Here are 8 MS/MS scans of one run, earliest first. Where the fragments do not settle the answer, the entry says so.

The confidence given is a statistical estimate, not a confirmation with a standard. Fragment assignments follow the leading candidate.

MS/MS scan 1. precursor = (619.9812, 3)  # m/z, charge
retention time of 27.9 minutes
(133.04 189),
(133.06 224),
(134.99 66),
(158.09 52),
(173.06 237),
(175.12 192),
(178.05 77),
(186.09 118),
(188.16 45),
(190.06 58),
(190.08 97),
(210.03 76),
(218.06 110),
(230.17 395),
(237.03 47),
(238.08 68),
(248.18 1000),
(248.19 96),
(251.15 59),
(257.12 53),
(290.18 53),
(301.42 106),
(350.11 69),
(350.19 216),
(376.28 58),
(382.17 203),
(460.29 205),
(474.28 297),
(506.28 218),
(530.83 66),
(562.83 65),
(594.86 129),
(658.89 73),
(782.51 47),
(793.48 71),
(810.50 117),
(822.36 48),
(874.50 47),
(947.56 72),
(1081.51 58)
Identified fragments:
- immonium C(cam), 133.04
- y(1), 133.06
- y(2)-NH3, 173.06
- y(2), 190.08
- cleaved tag, 230.17
- y(3), 350.11
- b(6)++, 506.28
- b(7)++, 562.83
- b(5)-CH4SO, 810.50
- b(5), 874.50
- b(6)-CH4SO, 947.56
ID: [TMT6plex]-M[Oxidation]REIVHIQAGQC[Carbamidomethyl]GN
Confidence in the match: low
Also possible: [TMT6plex]-M[Oxidation]REIVHLQAGQC[Carbamidomethyl]GN - low
The sequence fits with Ile and with Leu.
Precursor neutral mass: 1856.922 Da

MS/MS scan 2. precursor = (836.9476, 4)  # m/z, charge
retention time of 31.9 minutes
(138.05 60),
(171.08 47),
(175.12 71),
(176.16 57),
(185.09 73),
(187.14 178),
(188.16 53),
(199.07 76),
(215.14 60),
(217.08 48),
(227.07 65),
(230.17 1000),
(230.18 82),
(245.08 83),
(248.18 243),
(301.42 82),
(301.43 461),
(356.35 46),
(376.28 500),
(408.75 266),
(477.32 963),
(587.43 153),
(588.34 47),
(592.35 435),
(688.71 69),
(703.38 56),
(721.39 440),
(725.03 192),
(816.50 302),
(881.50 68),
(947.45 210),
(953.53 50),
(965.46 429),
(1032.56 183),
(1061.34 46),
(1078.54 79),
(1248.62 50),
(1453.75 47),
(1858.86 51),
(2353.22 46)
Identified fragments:
- internal TI-CO, 187.14
- internal ES-H2O, 199.07
- internal TI, 215.14
- internal ES, 217.08
- internal ED-H2O, 227.07
- cleaved tag, 230.17
- internal ED, 245.08
- y(1), 376.28
- b(3)++, 408.75
- y(2), 477.32
- b(1), 587.43
- y(3), 592.35
- b(13)+++, 688.71
- y(4)-H2O, 703.38
- y(4), 721.39
- b(3), 816.50
- b(10)++, 881.50
- y(6)-H2O, 947.45
- y(6), 965.46
- b(13)++, 1032.56
- y(7), 1078.54
ID: [TMT6plex]-K[TMT6plex]NDGVK[TMT6plex]ESSESTNTTIEDEDTK[TMT6plex] at M+1
Confidence in the match: fairly high
Calculated monoisotopic mass: 3342.7450 Da; Matched intensity: 76%; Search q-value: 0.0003; Protein: Calcium/calmodulin-dependent protein kinase type II subunit alpha (Camk2a, P11798); Protein's organism: Mus musculus; Precursor neutral mass: 3343.761 Da (M+1 peak)

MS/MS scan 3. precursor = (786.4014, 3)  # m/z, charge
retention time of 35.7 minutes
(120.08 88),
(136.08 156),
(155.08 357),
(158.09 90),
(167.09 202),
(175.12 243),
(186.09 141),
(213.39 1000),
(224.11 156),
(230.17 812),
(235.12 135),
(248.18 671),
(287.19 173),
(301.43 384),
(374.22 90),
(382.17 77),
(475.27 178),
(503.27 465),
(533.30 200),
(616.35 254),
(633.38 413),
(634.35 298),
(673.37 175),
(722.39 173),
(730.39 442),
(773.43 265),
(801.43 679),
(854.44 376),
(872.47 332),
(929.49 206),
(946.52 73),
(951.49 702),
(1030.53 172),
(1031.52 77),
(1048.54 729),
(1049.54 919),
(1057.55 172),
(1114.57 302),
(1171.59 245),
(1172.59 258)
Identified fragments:
- immonium Y, 136.08
- internal PG, 155.08
- y(1)-NH3, 158.09
- y(1), 175.12
- internal GQ, 186.09
- cleaved tag, 230.17
- internal HP, 235.12
- b(1), 287.19
- b(2), 374.22
- a(3), 475.27
- b(3), 503.27
- y(5), 533.30
- b(4), 616.35
- y(6), 634.35
- b(5), 673.37
- b(6), 730.39
- a(7), 773.43
- b(7), 801.43
- y(8), 854.44
- b(8), 872.47
- b(9), 929.49
- y(9), 951.49
- y(10)-H2O, 1030.53
- y(10)-NH3, 1031.52
- y(10), 1048.54
- y(10) iso1, 1049.54
- b(10), 1057.55
- b(11), 1114.57
- b(12), 1171.59
- b(12) iso1, 1172.59
ID: [TMT6plex]-GSELGGAAGQGGHPPGYTSLASR at M+1
Confidence in the match: high
Calculated monoisotopic mass: 2355.1770 Da; Matched intensity: 75%; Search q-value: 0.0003; Protein: EMILIN-1 (Emilin1, Q99K41); Protein's organism: Mus musculus; Precursor neutral mass: 2356.182 Da (M+1 peak)

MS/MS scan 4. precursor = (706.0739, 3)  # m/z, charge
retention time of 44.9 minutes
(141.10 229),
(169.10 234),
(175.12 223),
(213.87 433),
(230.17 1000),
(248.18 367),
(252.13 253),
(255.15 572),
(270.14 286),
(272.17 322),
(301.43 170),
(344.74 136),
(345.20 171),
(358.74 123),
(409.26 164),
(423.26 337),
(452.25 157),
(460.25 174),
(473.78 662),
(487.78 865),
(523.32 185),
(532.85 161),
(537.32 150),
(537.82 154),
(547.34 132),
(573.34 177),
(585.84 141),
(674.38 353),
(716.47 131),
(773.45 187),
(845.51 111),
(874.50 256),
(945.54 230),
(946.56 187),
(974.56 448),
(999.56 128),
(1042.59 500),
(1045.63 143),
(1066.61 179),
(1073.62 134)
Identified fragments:
- internal PA-CO, 141.10
- internal PA, 169.10
- y(1), 175.12
- cleaved tag, 230.17
- internal PAT-H2O, 252.13
- y(2)-NH3, 255.15
- internal PAT, 270.14
- y(2), 272.17
- b(2)++, 358.74
- b(3)++, 423.26
- y(4), 460.25
- b(4)++, 487.78
- b(5)++, 537.32
- b(5)++ iso1, 537.82
- y(5), 573.34
- b(6)++, 585.84
- y(6), 674.38
- b(2), 716.47
- y(7), 773.45
- b(3), 845.51
- y(8), 874.50
- y(9), 945.54
- a(4), 946.56
- b(4), 974.56
- y(10), 1042.59
- a(5), 1045.63
- b(5), 1073.62
ID: [TMT6plex]-K[TMT6plex]EEEVPATVTISTPR at M+1
Confidence in the match: high
Calculated monoisotopic mass: 2114.1989 Da; Matched intensity: 72%; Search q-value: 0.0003; Protein: C2 domain-containing protein 3 (C2cd3, Q52KB6); Protein's organism: Mus musculus; Precursor neutral mass: 2115.200 Da (M+1 peak)

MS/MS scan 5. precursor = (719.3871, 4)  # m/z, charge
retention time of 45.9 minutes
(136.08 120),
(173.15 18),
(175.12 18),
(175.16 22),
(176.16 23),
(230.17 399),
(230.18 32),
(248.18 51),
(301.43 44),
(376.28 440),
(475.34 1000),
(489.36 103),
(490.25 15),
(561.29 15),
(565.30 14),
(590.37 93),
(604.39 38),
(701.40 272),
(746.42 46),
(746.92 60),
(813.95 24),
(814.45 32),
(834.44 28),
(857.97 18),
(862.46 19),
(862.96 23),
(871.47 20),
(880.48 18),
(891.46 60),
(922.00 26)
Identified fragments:
- immonium Y, 136.08
- cleaved tag, 230.17
- y(1), 376.28
- y(2), 489.36
- y(3), 604.39
- y(4)-H2O, 701.40
- b(13)++, 746.42
- b(13)++ iso1, 746.92
- y(5), 834.44
- b(15)-H2O++, 862.46
- b(15)-H2O++ iso1, 862.96
- b(15)++, 871.47
- y(6), 891.46
ID: [TMT6plex]-RGTSPRPPEGGLGYSQLGDDDLK[TMT6plex] at M+1
Confidence in the match: fairly high
Calculated monoisotopic mass: 2872.5085 Da; Matched intensity: 53%; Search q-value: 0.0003; Protein: Cyclin-dependent kinase 11B (Cdk11b, P24788); Protein's organism: Mus musculus; Precursor neutral mass: 2873.519 Da (M+1 peak)

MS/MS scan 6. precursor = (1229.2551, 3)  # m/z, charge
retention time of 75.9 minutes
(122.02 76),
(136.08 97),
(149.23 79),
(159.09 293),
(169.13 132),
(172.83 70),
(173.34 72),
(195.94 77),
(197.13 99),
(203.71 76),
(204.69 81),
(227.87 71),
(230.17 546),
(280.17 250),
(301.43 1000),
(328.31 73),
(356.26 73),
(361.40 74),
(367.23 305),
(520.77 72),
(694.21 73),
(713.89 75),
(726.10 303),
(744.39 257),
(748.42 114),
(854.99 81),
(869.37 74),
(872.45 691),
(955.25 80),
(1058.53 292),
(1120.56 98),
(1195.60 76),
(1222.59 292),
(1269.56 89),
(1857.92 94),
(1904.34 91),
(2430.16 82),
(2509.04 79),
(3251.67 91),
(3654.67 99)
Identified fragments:
- immonium Y, 136.08
- immonium W, 159.09
- cleaved tag, 230.17
- b(1), 367.23
- b(4), 744.39
- y(7), 748.42
- b(5), 872.45
- b(6), 1058.53
- y(13), 1120.56
- parent-H2O+++, 1222.59
ID: [TMT6plex]-HFTEQWYPVTLPTGSGGSGGMGSGGGGGSGGGSGGK[TMT6plex] at M+2
Confidence in the match: low
Precursor neutral mass: 3684.743 Da (M+2 peak)

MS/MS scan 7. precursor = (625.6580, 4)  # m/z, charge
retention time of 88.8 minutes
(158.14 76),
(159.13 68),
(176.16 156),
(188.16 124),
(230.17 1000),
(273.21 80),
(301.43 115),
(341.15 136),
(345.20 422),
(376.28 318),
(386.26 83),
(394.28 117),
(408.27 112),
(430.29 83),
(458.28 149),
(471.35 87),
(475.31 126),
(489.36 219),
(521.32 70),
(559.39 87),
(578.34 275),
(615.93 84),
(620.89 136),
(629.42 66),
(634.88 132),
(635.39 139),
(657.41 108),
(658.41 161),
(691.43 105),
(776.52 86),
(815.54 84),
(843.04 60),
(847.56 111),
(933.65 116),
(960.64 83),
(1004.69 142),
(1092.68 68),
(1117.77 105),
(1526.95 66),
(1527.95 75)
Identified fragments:
- cleaved tag, 230.17
- internal PEN, 341.15
- b(1), 345.20
- y(1), 376.28
- b(3)++, 408.27
- a(2), 430.29
- b(2), 458.28
- y(2)-H2O, 471.35
- y(2), 489.36
- b(5)++, 521.32
- y(6)++, 559.39
- b(6)++, 578.34
- y(7)++, 615.93
- internal LASK[TMT6plex], 629.42
- b(7)++, 634.88
- b(7)++ iso1, 635.39
- b(8)++, 691.43
- b(3), 815.54
- y(4), 933.65
- y(5), 1004.69
- y(6), 1117.77
ID: [TMT6plex]-DLK[TMT6plex]PENLLLASK[TMT6plex]LK[TMT6plex] at M+1
Confidence in the match: high
Calculated monoisotopic mass: 2497.6019 Da; Matched intensity: 67%; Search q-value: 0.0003; Protein: Calcium/calmodulin-dependent protein kinase type II subunit alpha (Camk2a, P11798); Protein's organism: Mus musculus; Precursor neutral mass: 2498.603 Da (M+1 peak)

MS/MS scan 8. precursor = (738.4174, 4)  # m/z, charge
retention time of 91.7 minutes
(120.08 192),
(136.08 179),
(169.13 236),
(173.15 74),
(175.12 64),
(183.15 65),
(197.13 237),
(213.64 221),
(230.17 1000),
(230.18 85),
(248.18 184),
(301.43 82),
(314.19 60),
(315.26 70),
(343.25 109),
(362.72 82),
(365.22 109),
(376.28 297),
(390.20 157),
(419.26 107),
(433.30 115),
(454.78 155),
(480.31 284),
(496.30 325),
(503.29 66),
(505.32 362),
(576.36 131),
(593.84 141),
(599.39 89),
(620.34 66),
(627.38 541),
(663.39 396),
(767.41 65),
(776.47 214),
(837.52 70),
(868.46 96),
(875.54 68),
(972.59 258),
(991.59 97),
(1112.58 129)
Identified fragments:
- immonium F, 120.08
- cleaved tag, 230.17
- y(1), 376.28
- b(1), 390.20
- b(2), 503.29
- y(2), 505.32
- b(6)++, 593.84
- y(3), 620.34
- y(4), 767.41
- y(5), 868.46
- y(7), 1112.58
ID: [TMT6plex]-C[Carbamidomethyl]IK[TMT6plex]PNDFK[TMT6plex]FPFTFDEK[TMT6plex] at M+1
Confidence in the match: high
Calculated monoisotopic mass: 2948.6282 Da; Matched intensity: 35%; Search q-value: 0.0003; Protein: Unconventional myosin-Va (Myo5a, Q99104); Protein's organism: Mus musculus; Precursor neutral mass: 2949.640 Da (M+1 peak)

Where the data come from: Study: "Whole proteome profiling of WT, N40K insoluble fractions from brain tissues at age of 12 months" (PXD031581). The sample was sourced from Mus musculus. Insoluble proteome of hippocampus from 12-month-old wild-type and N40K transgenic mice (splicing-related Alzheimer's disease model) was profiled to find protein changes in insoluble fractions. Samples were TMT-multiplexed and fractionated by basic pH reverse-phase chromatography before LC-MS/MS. Recorded for this sample: run type: fraction series; material: hippocampus; time: 12 months of age; extract: RIPA-insoluble fraction (8 M urea, 2% SDS); tmt mix: wild type and N40K transgenic; fraction: 34. The protease used was trypsin. How were the spectra acquired? On Q Exactive HF, using HCD.